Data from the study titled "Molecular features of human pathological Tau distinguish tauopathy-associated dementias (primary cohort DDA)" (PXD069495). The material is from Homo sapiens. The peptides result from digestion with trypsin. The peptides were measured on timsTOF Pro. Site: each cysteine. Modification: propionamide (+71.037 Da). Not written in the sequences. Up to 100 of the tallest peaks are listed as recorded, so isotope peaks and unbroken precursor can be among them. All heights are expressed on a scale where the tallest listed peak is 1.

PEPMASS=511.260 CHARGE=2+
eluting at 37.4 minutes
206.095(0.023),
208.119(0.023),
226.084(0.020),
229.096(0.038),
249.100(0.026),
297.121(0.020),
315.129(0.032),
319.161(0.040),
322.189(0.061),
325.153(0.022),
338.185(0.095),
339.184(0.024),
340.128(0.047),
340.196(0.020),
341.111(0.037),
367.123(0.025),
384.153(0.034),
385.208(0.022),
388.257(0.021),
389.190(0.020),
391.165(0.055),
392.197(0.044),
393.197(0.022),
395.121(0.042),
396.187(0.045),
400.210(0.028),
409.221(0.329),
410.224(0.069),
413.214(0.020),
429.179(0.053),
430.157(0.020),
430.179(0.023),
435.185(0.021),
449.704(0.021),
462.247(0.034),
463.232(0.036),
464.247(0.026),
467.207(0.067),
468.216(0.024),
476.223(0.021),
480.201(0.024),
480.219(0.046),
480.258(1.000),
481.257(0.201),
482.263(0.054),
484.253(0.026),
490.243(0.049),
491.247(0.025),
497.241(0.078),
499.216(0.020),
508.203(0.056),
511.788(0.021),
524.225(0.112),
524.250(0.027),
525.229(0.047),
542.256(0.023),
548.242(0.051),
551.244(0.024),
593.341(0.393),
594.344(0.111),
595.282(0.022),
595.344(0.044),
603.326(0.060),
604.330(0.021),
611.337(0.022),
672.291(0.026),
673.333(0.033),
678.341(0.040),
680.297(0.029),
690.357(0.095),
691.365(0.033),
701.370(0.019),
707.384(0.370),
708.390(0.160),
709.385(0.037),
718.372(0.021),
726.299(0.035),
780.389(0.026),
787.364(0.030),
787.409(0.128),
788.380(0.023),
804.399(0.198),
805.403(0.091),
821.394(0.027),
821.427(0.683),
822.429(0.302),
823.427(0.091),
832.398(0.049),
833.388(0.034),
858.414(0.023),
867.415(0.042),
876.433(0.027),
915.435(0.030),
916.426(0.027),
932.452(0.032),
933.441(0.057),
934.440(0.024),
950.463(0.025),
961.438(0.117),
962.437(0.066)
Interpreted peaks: 338.185 -> y2; 409.221 -> y3; 480.258 -> y4; 593.341 -> y5; 707.384 -> y6; 821.427 -> y7; 950.463 -> y8; 315.129 -> b3; 429.179 -> b4; 542.256 -> b5; 392.197 -> y3-NH3; 462.247 -> y4-H2O; 463.232 -> y4-NH3; 690.357 -> y6-NH3; 804.399 -> y7-NH3; 932.452 -> y8-H2O; 933.441 -> y8-NH3; 297.121 -> b3-H2O; 524.250 -> b5-H2O; 595.282 -> b6-H2O; 413.214 -> internal NNLA; 393.197 -> y3-NH3 isotope; 410.224 -> y3 isotope; 430.179 -> b4 isotope; 481.257 -> y4 isotope; 482.263 -> y4 2nd isotope; 594.344 -> y5 isotope; 595.344 -> y5 2nd isotope; 691.365 -> y6-NH3 isotope; 708.390 -> y6 isotope; 805.403 -> y7-NH3 isotope; 822.429 -> y7 isotope; 823.427 -> y7 2nd isotope; 934.440 -> y8-NH3 isotope
Candidate sequences:
1. AENNLAAYR	confident, 99%
Theoretical neutral mass: 1020.4989 Da
Intensity explained: 66%
Backbone bonds with an ion: 7 of 8
Protein's organism: Homo sapiens
Termini: one end was not made by the enzyme